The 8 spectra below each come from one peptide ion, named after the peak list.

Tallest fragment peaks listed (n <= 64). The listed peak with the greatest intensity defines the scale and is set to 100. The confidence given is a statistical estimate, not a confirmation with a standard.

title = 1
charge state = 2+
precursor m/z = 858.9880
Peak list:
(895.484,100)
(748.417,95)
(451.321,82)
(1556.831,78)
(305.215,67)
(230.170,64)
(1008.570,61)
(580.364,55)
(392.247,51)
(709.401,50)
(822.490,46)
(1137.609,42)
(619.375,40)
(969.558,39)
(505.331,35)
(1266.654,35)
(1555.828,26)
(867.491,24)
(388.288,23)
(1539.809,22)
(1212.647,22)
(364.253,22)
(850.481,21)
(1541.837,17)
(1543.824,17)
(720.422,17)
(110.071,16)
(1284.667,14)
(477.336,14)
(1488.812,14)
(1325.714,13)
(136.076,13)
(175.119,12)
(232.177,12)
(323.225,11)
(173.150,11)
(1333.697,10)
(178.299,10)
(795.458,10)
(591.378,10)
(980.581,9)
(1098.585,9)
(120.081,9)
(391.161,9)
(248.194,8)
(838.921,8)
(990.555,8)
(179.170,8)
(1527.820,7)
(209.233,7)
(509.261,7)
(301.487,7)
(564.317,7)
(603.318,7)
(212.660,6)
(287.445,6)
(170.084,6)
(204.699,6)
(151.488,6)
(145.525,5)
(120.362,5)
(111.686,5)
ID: (tmtpro)-SLNEFLEEK(tmtpro), probability 0.99
Peak labels: 451.321 (y1) | 580.364 (y2) | 709.401 (y3) | 822.490 (y4) | 969.558 (y5) | 1212.647 (y7) | 392.247 (b1) | 505.331 (b2) | 619.375 (b3) | 748.417 (b4) | 895.484 (b5) | 1008.570 (b6) | 1137.609 (b7) | 1266.654 (b8) | 990.555 (b6-H2O) | 364.253 (a1) | 477.336 (a2) | 591.378 (a3) | 720.422 (a4) | 867.491 (a5) | 980.581 (a6) | 850.481 (parent-NH3++) | 391.161 (internal NEF) | 120.081 (F immonium) | 305.215 (tag ion)

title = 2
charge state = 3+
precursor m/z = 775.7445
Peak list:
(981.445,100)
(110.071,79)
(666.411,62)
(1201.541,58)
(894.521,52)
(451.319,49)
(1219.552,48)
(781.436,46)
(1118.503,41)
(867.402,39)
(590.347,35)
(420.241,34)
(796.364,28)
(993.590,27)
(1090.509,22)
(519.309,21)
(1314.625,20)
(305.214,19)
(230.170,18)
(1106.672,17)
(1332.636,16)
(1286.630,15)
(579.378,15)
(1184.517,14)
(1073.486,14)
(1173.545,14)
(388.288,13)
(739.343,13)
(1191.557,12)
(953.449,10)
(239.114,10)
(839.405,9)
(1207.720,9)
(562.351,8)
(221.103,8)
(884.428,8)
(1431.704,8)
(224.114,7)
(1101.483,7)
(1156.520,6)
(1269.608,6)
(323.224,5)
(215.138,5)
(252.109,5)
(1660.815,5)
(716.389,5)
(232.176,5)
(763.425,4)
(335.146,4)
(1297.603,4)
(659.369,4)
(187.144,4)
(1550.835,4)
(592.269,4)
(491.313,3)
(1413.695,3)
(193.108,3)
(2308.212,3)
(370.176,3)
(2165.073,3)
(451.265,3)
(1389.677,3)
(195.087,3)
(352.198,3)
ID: [+304.2071]-DVAC[+45.9877]GANHTLVLDSQK[+304.2071], probability 0.90
Peak labels: 451.319 (y1) | 579.378 (y2) | 666.411 (y3) | 781.436 (y4) | 894.521 (y5) | 993.590 (y6) | 1106.672 (y7) | 1207.720 (y8) | 420.241 (b1) | 519.309 (b2) | 590.347 (b3) | 739.343 (b4) | 796.364 (b5) | 867.402 (b6) | 981.445 (b7) | 1118.503 (b8) | 1219.552 (b9) | 1332.636 (b10) | 1431.704 (b11) | 763.425 (y4-H2O) | 1101.483 (b8-NH3) | 1201.541 (b9-H2O) | 1314.625 (b10-H2O) | 1413.695 (b11-H2O) | 491.313 (a2) | 562.351 (a3) | 839.405 (a6) | 953.449 (a7) | 1090.509 (a8) | 1191.557 (a9) | 187.144 (internal TL-CO) | 215.138 (internal TL) | 221.103 (internal HT-H2O) | 224.114 (internal NH-CO) | 239.114 (internal HT) | 252.109 (internal NH) | 352.198 (internal HTL) | 451.265 (internal HTLV) | 110.071 (H immonium) | 305.214 (tag ion)

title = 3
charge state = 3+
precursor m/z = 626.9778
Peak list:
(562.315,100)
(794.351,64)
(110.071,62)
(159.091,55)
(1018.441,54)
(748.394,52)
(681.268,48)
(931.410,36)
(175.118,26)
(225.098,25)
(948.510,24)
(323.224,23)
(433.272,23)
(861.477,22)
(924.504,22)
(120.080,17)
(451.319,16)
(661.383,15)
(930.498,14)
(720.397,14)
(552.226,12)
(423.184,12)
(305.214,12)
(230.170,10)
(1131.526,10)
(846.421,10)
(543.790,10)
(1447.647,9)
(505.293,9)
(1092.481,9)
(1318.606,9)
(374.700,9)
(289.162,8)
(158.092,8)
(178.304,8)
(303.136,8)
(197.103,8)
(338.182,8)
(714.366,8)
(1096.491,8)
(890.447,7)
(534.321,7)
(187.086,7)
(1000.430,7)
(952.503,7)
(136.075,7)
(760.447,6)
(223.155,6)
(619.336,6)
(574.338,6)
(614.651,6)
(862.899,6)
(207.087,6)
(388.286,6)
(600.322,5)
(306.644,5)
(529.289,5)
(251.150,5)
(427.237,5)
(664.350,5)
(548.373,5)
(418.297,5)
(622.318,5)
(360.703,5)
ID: [+304.2071]-QEWISHIEEC[+45.9877]VR, probability 0.90
Peak labels: 175.118 (y1) | 423.184 (y3) | 552.226 (y4) | 681.268 (y5) | 794.351 (y6) | 931.410 (y7) | 1018.441 (y8) | 1131.526 (y9) | 433.272 (b1) | 562.315 (b2) | 748.394 (b3) | 861.477 (b4) | 948.510 (b5) | 664.350 (b8++) | 158.092 (y1-NH3) | 1000.430 (y8-H2O) | 930.498 (b5-H2O) | 534.321 (a2) | 720.397 (a3) | 197.103 (internal SH-CO) | 207.087 (internal SH-H2O) | 223.155 (internal HI-CO) | 225.098 (internal SH) | 251.150 (internal HI) | 338.182 (internal ISH) | 110.071 (H immonium) | 159.091 (W immonium) | 305.214 (tag ion)

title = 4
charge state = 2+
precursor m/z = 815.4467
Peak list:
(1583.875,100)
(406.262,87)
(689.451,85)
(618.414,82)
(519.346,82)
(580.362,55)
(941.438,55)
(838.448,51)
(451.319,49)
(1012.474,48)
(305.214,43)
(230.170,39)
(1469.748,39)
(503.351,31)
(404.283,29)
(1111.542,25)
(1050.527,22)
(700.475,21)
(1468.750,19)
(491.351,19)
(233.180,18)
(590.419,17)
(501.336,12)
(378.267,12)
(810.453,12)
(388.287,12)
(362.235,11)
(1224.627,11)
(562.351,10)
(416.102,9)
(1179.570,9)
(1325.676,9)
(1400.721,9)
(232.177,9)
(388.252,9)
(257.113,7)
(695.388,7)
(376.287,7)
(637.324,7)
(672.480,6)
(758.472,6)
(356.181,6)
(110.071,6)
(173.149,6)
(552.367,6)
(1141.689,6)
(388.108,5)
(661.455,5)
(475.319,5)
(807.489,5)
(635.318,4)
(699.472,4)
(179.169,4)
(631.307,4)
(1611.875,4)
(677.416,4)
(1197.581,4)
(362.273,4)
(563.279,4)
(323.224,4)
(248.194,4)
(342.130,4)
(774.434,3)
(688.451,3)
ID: [+304.2071]-TIVAC[+45.9877]PDEK[+304.2071], probability 0.90
Peak labels: 451.319 (y1) | 580.362 (y2) | 695.388 (y3) | 941.438 (y5) | 1012.474 (y6) | 1111.542 (y7) | 1224.627 (y8) | 406.262 (b1) | 519.346 (b2) | 618.414 (b3) | 689.451 (b4) | 838.448 (b5) | 1050.527 (b7) | 1179.570 (b8) | 562.351 (y2-H2O) | 774.434 (y4-H2O) | 501.336 (b2-H2O) | 378.267 (a1) | 491.351 (a2) | 590.419 (a3) | 661.455 (a4) | 810.453 (a5) | 342.130 (internal PDE) | 305.214 (tag ion)

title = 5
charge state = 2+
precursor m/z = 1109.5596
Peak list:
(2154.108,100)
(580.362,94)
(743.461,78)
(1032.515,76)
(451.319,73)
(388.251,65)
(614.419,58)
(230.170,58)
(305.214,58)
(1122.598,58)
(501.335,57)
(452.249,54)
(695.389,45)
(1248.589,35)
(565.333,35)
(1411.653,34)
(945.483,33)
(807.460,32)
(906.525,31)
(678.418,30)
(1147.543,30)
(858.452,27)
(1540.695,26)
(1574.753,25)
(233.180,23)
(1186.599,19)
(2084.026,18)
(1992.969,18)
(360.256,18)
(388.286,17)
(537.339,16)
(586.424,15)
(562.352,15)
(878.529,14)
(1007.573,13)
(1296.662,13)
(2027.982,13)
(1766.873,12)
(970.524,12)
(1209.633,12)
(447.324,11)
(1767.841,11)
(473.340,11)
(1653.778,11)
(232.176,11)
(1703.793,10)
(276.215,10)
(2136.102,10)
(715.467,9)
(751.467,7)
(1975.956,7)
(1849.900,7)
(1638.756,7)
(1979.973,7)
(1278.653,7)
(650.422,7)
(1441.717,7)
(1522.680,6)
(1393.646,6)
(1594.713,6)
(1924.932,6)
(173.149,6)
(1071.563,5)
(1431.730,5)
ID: (tmtpro)-M(ox)LLEYTDSSYDEK(tmtpro), probability 0.99
Peak labels: 451.319 (y1) | 580.362 (y2) | 695.389 (y3) | 858.452 (y4) | 945.483 (y5) | 1032.515 (y6) | 1147.543 (y7) | 1248.589 (y8) | 1411.653 (y9) | 1540.695 (y10) | 1653.778 (y11) | 1766.873 (y12) | 452.249 (b1) | 565.333 (b2) | 678.418 (b3) | 807.460 (b4) | 970.524 (b5) | 1071.563 (b6) | 1186.599 (b7) | 1638.756 (b11) | 562.352 (y2-H2O) | 1393.646 (y9-H2O) | 1522.680 (y10-H2O) | 501.335 (b2-CH4SO) | 614.419 (b3-CH4SO) | 743.461 (b4-CH4SO) | 906.525 (b5-CH4SO) | 1007.573 (b6-CH4SO) | 1122.598 (b7-CH4SO) | 1209.633 (b8-CH4SO) | 1296.662 (b9-CH4SO) | 1574.753 (b11-CH4SO) | 1703.793 (b12-CH4SO) | 537.339 (a2) | 650.422 (a3) | 305.214 (tag ion)

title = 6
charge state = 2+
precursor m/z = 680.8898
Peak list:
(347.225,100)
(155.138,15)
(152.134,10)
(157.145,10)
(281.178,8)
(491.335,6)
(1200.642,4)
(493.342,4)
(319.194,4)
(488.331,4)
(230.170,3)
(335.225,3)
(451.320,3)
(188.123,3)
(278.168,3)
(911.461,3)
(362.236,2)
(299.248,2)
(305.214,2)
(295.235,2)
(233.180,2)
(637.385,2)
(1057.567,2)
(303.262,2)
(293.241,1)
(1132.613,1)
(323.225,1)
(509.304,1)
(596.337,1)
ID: (tmtpro)-GFSGAGEK(tmtpro), probability 0.85
Peak labels: 451.320 (y1) | 637.385 (y3) | 362.236 (b1) | 509.304 (b2) | 596.337 (b3) | 305.214 (tag ion)

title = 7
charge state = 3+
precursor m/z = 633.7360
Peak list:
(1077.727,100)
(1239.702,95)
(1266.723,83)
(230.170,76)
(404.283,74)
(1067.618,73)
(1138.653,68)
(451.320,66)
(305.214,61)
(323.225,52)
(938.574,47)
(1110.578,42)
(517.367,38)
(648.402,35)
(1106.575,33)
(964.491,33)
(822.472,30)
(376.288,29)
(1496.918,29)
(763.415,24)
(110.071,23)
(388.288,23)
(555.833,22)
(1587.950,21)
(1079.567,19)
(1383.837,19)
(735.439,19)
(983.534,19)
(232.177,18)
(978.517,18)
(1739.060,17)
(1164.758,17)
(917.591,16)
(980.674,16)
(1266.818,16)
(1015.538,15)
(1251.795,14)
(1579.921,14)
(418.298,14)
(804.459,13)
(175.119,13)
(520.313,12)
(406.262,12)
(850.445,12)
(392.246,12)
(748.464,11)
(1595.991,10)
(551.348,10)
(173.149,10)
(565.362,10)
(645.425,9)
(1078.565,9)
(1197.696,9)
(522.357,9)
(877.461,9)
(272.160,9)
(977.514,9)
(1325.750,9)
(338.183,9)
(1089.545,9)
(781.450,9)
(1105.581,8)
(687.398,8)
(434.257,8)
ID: (tmtpro)-VLMSSPPK(tmtpro)K(tmtpro), probability 0.99
Peak labels: 451.320 (y1) | 980.674 (y3) | 1077.727 (y4) | 1164.758 (y5) | 1251.795 (y6) | 748.464 (y8++) | 404.283 (b1) | 517.367 (b2) | 648.402 (b3) | 735.439 (b4) | 822.472 (b5) | 804.459 (b5-H2O) | 376.288 (a1) | 305.214 (tag ion)

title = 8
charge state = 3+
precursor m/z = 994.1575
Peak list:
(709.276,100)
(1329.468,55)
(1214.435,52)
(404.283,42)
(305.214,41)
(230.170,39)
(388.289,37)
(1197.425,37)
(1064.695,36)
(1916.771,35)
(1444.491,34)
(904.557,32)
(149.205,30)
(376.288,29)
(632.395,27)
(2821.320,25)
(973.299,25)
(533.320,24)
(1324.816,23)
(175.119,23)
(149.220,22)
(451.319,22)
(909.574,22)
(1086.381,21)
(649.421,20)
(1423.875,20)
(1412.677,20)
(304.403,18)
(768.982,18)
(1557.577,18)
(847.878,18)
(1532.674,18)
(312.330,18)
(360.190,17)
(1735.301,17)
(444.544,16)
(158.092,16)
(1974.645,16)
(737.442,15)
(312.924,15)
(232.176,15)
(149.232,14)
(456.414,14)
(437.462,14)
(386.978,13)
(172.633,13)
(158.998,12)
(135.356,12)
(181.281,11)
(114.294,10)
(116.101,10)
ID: [+304.2071]-VEVK[+304.2071]PYVLDDQLC[+45.9877]DEC[+45.9877]QGAR, probability 0.90
Peak labels: 175.119 (y1) | 709.276 (y6) | 973.299 (y8) | 1086.381 (y9) | 1214.435 (y10) | 1329.468 (y11) | 1444.491 (y12) | 1557.577 (y13) | 1916.771 (y16) | 404.283 (b1) | 533.320 (b2) | 632.395 (b3) | 1064.695 (b4) | 1324.816 (b6) | 1423.875 (b7) | 768.982 (b8++) | 158.092 (y1-NH3) | 1197.425 (y10-NH3) | 376.288 (a1) | 360.190 (internal PYV) | 305.214 (tag ion)

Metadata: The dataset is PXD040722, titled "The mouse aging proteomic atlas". Sampled organism(s): Mus musculus. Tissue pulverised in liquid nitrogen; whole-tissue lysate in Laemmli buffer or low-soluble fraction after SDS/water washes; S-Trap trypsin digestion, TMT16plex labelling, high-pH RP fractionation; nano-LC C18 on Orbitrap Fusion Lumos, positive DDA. Enzymatic digestion was performed using trypsin. The mass spectrometer used for acquisition was Orbitrap Fusion Lumos.